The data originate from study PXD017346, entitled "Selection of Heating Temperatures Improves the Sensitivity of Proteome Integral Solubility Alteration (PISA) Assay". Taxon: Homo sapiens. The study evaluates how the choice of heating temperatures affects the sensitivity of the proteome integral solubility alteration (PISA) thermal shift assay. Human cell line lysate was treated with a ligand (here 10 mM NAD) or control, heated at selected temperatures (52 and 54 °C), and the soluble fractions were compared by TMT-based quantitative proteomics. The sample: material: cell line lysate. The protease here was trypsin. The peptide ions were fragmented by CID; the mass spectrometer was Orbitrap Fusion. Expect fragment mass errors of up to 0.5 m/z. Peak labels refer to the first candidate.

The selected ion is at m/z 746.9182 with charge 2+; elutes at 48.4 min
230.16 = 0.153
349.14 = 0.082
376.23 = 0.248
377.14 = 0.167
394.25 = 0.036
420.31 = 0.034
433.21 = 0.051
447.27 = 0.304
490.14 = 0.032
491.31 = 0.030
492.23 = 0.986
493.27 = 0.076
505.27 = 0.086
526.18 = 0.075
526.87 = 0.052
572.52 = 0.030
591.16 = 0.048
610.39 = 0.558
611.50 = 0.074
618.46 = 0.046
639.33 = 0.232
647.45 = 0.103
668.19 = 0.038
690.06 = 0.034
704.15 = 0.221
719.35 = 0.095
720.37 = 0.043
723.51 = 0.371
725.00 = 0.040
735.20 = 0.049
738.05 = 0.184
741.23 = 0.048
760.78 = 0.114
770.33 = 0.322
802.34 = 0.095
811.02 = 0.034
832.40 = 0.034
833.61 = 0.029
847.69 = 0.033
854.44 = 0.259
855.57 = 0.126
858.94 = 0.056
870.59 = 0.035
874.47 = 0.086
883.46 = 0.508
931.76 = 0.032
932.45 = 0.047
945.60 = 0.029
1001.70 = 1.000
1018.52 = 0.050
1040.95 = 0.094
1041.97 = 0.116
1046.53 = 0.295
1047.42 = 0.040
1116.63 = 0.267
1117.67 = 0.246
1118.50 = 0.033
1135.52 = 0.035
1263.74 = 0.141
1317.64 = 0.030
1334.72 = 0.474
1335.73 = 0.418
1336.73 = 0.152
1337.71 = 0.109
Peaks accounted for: {"376.23": "y1 +K[TMT6plex]", "447.27": "y2 +A", "610.39": "y3 +Y", "723.51": "y4 +L", "854.44": "y5 +M", "1001.70": "y6 +F", "1116.63": "y7 +D", "492.23": "b2 +[TMT6plex]-FD", "639.33": "b3 +F", "770.33": "b4 +M", "883.46": "b5 +L", "1046.53": "b6 +Y", "349.14": "a1", "1018.52": "a6", "738.05": "precursor-H2O 2+", "493.27": "b2 M+1", "611.50": "y3 M+1", "855.57": "y5 M+1", "1047.42": "b6 M+1"}
Call: [TMT6plex]-FDFMLYAK[TMT6plex]
Estimated confidence: confident
Close rivals: none close
PTMs: a TMT 6/10/11-plex tag on the N-terminus and a TMT 6/10/11-plex tag on K8; Calculated monoisotopic mass: 1491.8202 Da; Cleavages seen: 7 of 7; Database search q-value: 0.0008; Protein match: E3 ubiquitin-protein ligase UBR4 (UBR4, Q5T4S7); Position in protein: 3711-3718; Protein's organism: Homo sapiens; Stretches of unproven order: none